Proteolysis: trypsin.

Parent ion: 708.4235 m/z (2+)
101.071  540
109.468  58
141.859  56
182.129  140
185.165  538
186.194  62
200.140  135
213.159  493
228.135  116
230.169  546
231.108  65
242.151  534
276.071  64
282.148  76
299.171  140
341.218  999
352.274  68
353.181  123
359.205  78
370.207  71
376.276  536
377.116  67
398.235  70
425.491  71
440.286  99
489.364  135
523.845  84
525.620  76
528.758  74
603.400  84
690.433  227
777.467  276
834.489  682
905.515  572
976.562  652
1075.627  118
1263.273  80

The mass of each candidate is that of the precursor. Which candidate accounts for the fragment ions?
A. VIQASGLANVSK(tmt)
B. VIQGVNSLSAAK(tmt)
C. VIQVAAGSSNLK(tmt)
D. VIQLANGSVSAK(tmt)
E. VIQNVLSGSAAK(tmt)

The answer is C. Matched b and y ions per candidate: 4 for A, 5 for B, 11 for C, 5 for D and 4 for E.

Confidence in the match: 0.99
Peak assignments: 101.071 Imm-Q, 185.165 a2, 200.140 QV-28 internal, 213.159 b2, 228.135 QV internal, 230.169 cleaved tag, 242.151 IQ internal, 299.171 QVA internal, 341.218 b3, 370.207 QVAA internal, 376.276 y1, 440.286 b4, 489.364 y2, 603.400 y3, 690.433 y4, 777.467 y5, 834.489 y6, 976.562 y8, 1075.627 y9